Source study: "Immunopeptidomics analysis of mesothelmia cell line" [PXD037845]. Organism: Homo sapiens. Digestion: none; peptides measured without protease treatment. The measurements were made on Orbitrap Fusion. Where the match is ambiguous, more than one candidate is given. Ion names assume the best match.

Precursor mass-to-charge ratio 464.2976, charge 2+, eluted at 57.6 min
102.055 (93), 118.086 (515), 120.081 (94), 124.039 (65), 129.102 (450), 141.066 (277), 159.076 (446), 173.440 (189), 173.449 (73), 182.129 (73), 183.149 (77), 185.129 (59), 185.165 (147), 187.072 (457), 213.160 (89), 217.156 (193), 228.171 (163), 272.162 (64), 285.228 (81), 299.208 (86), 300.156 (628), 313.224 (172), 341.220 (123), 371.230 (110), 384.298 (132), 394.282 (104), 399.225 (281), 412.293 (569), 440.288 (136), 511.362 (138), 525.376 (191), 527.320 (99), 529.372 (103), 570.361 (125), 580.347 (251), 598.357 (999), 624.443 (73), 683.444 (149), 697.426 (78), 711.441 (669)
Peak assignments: 102.055 (Imm-E), 118.086 (y1), 159.076 (a2), 185.129 (int AI), 185.165 (int LV-CO), 187.072 (b2), 213.160 (int LV), 217.156 (y2), 228.171 (int VK), 272.162 (a3), 299.208 (int VKA), 300.156 (b3), 313.224 (int KAI), 371.230 (a4), 399.225 (b4), 412.293 (int LVKA), 527.320 (b5), 529.372 (y5), 570.361 (a6), 580.347 (b6-H2O), 598.357 (b6), 683.444 (a7), 711.441 (b7)
First choice: GELVKAIVV
Confidence in the match: 99%
Runners-up: none found
Modified residues: none
Theoretical neutral mass: 926.5801 Da
Mass error: +0.6 ppm
Matched intensity: 73%
Backbone bonds with an ion: 7 of 8
Protein: Polyamine-transporting ATPase 13A3 (ATP13A3, Q9H7F0)
Protein positions: 373-381
Species: Homo sapiens
Residues the ladder does not order: G1-E2